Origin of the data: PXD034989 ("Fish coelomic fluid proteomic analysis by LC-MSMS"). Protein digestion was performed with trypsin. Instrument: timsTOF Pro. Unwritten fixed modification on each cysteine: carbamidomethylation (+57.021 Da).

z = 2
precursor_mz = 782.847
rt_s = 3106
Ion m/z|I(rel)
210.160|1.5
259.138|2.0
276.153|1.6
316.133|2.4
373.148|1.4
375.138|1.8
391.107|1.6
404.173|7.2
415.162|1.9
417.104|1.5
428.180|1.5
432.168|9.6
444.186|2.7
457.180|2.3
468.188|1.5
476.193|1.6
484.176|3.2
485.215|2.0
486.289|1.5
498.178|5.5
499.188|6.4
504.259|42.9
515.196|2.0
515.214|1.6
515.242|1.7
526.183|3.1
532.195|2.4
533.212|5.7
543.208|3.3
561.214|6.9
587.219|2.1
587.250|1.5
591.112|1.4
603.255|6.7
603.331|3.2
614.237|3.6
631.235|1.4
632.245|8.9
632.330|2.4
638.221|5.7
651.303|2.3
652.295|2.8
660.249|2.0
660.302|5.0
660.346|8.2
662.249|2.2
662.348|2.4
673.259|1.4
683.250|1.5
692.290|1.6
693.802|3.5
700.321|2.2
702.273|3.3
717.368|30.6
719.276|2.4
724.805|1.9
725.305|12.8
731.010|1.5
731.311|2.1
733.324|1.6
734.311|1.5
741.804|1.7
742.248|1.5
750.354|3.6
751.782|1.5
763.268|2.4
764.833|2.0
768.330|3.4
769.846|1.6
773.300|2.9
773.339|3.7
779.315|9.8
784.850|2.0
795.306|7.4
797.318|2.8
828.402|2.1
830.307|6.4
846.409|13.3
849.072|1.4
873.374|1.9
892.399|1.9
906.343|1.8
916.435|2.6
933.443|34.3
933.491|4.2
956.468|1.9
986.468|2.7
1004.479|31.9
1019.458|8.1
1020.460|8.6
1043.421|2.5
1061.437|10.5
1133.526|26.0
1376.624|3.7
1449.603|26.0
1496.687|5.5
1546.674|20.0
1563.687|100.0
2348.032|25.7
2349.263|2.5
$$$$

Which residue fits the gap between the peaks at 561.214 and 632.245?
Measured gap 71.031 versus residue mass 71.037: a match to alanine (A).

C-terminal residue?
Arginine, i.e. R.

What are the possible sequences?
GMGWEASEGGVPMTR
Match probability: 0.99

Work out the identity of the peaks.
y2-NH3 at 259.138, GWE internal at 373.148, a4 at 404.173, b4 at 432.168, GWEA internal at 444.186, y4 at 504.259, a5 at 533.212, b5-H2O at 543.208, b5 at 561.214, y5 at 603.331, b6-H2O at 614.237, b6 at 632.245, y12-H2O++ at 651.303, y12++ at 660.302, y6 at 660.346, y7 at 717.368, b7 at 719.276, y8-H2O at 828.402, b8-H2O at 830.307, y8 at 846.409, y9 at 933.443, y10-H2O at 986.468, y10 at 1004.479, b11-H2O at 1043.421, b11 at 1061.437, y11 at 1133.526, y13 at 1376.624

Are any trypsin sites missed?
There are none.

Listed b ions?
b4, b5, b6, b7 and b11.